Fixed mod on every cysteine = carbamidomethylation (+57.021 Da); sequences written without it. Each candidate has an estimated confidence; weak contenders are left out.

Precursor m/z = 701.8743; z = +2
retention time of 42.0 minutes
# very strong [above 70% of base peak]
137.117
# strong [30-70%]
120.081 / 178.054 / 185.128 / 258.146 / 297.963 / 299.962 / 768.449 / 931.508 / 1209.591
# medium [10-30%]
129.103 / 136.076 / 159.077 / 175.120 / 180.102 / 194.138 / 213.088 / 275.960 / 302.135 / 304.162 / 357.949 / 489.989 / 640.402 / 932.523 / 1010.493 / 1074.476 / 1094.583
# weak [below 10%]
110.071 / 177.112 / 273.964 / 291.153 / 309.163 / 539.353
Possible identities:
1. GK[+8.0142]DYYQTLGLAR[+10.0083], 0.90
Chemical formula: C50[13C]12H97N11[15N]6O19
Monoisotopic mass: 1401.7371 Da
Bond coverage: 7 of 11
Source protein: DnaJ homolog subfamily B member 1 (DNAJB1, P25685)
Residues: 2-13
Fragment assignments: imm Y (136.076), b(2)-NH3 (177.112), y(1) (185.128), b(2) (194.138), b(3)-H2O (291.153), b(3) (309.163), y(5) (539.353), y(6) (640.402), y(7) (768.449), y(8) (931.508), y(9) (1094.583), y(10) (1209.591)

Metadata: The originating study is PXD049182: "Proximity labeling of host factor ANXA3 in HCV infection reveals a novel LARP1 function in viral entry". Conditions of this sample: organism: Homo sapiens; hepatitis C virus; strain: Huh7.5; material: cell lysate streptavidin pull-down; extract: biotinylated proteins, streptavidin enrichment, in-gel trypsin digest. For digestion, trypsin was used. Instrument: Q Exactive; fragmentation: HCD.